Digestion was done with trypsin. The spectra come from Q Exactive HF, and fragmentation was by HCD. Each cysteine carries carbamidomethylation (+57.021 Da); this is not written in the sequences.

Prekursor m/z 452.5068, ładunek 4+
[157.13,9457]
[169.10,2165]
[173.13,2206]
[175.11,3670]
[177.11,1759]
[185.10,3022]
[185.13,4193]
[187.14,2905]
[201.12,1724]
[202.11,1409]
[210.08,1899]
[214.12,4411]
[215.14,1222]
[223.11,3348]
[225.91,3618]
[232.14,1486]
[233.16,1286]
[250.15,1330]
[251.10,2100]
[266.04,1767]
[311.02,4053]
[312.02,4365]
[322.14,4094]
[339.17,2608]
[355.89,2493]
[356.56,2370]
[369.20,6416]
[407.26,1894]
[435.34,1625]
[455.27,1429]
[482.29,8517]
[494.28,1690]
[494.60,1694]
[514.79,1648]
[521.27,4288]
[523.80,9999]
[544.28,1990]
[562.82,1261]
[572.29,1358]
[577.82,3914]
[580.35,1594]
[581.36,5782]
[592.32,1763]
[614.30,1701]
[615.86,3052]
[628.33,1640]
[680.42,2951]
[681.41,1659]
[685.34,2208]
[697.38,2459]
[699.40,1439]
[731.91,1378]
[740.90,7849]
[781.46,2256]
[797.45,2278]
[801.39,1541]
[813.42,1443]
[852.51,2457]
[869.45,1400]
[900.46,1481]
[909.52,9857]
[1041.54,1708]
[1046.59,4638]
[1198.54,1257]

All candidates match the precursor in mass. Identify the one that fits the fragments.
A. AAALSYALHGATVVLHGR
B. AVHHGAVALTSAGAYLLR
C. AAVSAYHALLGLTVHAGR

A, AAALSYALHGATVVLHGR.

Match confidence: secure, 99%
Interpreted peaks: 232.14 (y2), 369.20 (y3), 185.10 (y3^2), 482.29 (y4), 581.36 (y5), 680.42 (y6), 781.46 (y7), 852.51 (y8), 909.52 (y9), 455.27 (y9^2), 1046.59 (y10), 523.80 (y10^2), 580.35 (y11^2), 615.86 (y12^2), 697.38 (y13^2), 740.90 (y14^2), 494.28 (y14^3), 797.45 (y15^2), 214.12 (b3), 514.79 (y10-18^2), 731.91 (y14-18^2), 157.13 (int(AL-28)), 173.13 (int(LS-28)), 185.13 (int(AL)), 201.12 (int(LS)), 223.11 (int(SY-28)), 251.10 (int(SY)), 322.14 (int(SYA))